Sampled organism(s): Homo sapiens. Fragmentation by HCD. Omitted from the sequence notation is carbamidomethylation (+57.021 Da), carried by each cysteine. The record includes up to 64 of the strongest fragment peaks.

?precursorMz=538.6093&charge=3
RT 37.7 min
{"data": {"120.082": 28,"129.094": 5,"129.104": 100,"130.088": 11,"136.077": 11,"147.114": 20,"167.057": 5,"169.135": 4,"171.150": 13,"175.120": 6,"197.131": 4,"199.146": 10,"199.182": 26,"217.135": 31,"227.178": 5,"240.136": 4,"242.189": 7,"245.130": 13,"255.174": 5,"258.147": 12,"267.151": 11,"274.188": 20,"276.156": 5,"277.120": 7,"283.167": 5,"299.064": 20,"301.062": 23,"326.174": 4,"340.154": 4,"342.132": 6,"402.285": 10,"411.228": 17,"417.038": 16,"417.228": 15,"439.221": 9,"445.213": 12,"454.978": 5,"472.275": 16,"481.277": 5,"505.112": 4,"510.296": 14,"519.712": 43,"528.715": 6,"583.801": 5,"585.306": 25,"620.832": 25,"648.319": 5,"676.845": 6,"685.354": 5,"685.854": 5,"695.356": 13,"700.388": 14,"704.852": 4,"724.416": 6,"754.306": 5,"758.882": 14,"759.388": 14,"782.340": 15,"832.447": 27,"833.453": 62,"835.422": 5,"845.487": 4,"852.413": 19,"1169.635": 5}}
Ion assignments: y1 147.114; y2 276.156; y4 472.275; y6 700.388; y10²⁺ 585.306; y11²⁺ 620.832; y12²⁺ 685.354; y13²⁺ 758.882; b2 245.130; b4 445.213; y1-H2O 129.104; y1-NH3 130.088; y2-H2O 258.147; y12-NH3²⁺ 676.845; a2 217.135; internal-DLP 326.174; internal-PED 342.132; Imm-F 120.082; y12²⁺ 13C 685.854; y13²⁺ 13C 759.388
First choice: PFEAPEDKDLPVEK [99%]
Calculated mass: 1612.7985 Da; Precursor error: +4.7 ppm; Matched intensity: 42%; Organism: Homo sapiens; Residues whose order the peaks leave open: P5-K8, D9-L10, P11-V12